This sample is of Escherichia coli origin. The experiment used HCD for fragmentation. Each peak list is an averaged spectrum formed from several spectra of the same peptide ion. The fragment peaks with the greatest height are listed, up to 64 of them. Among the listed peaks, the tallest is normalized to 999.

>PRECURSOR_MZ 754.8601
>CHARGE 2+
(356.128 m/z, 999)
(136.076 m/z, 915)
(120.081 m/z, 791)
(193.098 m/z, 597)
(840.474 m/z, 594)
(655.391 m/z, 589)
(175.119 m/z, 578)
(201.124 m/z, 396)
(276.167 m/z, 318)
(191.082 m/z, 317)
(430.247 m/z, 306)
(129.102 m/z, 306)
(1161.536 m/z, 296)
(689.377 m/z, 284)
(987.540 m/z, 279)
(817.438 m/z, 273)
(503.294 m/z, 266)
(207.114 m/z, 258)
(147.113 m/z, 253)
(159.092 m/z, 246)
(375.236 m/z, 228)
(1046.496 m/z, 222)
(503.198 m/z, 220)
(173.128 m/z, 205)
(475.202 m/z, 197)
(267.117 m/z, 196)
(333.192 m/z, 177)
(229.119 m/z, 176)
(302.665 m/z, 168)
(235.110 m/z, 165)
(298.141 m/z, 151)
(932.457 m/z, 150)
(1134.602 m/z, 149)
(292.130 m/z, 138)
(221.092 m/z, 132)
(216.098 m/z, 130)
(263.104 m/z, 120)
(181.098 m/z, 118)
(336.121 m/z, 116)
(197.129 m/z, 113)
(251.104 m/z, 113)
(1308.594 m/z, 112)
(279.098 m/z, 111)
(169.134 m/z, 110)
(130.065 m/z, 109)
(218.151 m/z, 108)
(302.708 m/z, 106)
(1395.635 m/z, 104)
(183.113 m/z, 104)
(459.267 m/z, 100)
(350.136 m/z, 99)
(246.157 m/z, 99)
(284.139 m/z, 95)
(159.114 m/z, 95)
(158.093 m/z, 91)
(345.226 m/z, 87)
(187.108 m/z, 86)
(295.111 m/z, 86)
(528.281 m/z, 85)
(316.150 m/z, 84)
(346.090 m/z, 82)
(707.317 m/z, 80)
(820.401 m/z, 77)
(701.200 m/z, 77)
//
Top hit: ISFDNN[+0.9840]QWQVTR
Est. probability: 0.98
Molecular formula: C66H97N19O22; Calculated mass: 1507.7056 Da; Matched intensity: 33%; Bonds covered: 11 of 11; Protein match: Flagellar hook-associated protein 1 (flgK, P33235); Organism: Escherichia coli; Residues the ladder does not order: none
Interpreted peaks:
120.081 → immonium F
158.093 → y1-NH3
159.092 → immonium W
173.128 → a2
175.119 → y1
183.113 → b2-H2O
201.124 → b2
276.167 → y2
350.136 → SFD internal
375.236 → y3
503.294 → y4
689.377 → y5
817.438 → y6
932.457 → y7
1046.496 → y8
1161.536 → y9
1308.594 → y10
1395.635 → y11